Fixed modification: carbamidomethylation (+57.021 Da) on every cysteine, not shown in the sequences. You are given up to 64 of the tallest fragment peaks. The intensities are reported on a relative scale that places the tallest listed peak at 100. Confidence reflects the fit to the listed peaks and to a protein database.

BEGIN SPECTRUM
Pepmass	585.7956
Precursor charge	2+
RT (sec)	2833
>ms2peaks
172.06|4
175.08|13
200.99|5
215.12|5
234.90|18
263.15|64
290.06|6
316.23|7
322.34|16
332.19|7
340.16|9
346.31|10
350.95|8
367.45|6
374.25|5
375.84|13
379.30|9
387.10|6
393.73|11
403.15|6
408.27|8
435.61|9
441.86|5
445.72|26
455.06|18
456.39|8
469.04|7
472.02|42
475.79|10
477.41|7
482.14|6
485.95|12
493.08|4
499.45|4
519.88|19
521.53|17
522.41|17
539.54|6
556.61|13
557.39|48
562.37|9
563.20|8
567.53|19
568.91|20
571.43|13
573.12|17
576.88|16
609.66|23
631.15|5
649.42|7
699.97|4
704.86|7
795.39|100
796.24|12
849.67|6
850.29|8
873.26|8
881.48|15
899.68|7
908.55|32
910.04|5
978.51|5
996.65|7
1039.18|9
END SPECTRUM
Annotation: 175.08 y_1 +R | 322.34 y_2 +F | 795.39 y_7 | 908.55 y_8 +L | 455.06 y_8^2 | 263.15 b_2 +DF | 562.37 b_5 +LDA | 649.42 b_6 +S | 996.65 b_9 +SLF | 978.51 b_9-H2O | 576.88 prec-H2O^2 | 796.24 y_7 iso1
Candidates:
1) DFLDASSLFR (prob. 99%)
Mods: none
Theoretical neutral mass: 1169.5717 Da
Mass error: +4.2 ppm
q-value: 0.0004
Taxon: Anaerotignum neopropionicum
Neutral mass: 1169.577 Da
Cleavage: one end was not made by the enzyme
Order not fixed by the main ion series: D1-F2, D4-A5, S7-L8

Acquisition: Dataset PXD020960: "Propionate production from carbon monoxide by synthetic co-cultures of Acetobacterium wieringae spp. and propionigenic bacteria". Organisms in this study: Acetobacterium wieringae and Anaerotignum neopropionicum DSM 3847. Recorded for this sample: strain: Acetobacterium wieringae strain JM + Anaerotignum neopropionicum DSM 3847; material: cell pellet; treatment: carbon monoxide with 20 mM acetate; medium: basal medium with 1 mM formate, 0.1 g/L yeast extract, 20 mM acetate, CO/N2/CO2 (50:30:20) headspace; time: day 15; extract: SDS lysate, in-gel trypsin digest; fraction: gel slice 2. Cleaved with trypsin. Instrument: LTQ Orbitrap; fragmentation: CID. MS2 resolution: low (0.5 m/z tolerance).